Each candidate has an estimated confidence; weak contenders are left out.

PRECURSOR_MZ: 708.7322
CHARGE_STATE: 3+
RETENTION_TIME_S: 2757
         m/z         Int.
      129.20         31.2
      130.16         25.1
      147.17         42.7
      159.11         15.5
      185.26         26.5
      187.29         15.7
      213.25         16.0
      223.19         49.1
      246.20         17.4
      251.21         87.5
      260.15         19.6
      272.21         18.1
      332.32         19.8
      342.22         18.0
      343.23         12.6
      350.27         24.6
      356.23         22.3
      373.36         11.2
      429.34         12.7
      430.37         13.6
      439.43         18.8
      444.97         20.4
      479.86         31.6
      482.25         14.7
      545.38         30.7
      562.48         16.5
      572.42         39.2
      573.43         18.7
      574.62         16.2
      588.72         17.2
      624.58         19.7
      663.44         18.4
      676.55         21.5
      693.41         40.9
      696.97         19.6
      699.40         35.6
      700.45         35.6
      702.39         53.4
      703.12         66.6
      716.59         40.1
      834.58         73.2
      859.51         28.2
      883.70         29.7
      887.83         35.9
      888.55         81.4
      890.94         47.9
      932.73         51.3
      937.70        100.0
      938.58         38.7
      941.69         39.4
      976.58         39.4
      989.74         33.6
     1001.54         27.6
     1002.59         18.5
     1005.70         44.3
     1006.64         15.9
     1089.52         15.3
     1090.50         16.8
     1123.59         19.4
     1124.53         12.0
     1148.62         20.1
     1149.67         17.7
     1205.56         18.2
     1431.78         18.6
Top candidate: HLVNAASPSVFLSTKPTQVK (confidence 0.99)
Modified residues: none
Formula: C96H158N26O28
Bonds covered: 12 of 19
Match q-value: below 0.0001
Explained peaks:
129.20: y1-H2O
147.17: y1
223.19: a2
246.20: y2
251.21: b2
332.32: b3-H2O
350.27: b3
356.23: y3-H2O
439.43: b9 2+
444.97: y8 2+
479.86: b10-H2O 2+
562.48: b11 2+
572.42: y5
573.43: y5 13C
624.58: y11 2+
663.44: y19 3+
693.41: b7
700.45: y6
703.12: prec-H2O 3+
716.59: y13 2+
859.51: b9-H2O
887.83: y17 2+
888.55: y8
937.70: y18 2+
976.58: b10
989.74: b19 2+
1001.54: y9
1002.59: y9 13C
1123.59: b11
1124.53: b11 13C
1148.62: y10
1149.67: y10 13C
1431.78: y13

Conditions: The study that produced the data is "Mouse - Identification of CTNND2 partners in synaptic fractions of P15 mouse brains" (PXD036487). The sample material stems from Mus musculus. The sample: strain: Swiss; material: brain synaptic membrane fraction; time: postnatal day 15. Cleaved with trypsin. Acquisition details: instrument Orbitrap Fusion, fragmentation HCD. Fragment m/z values are accurate only to about 0.5.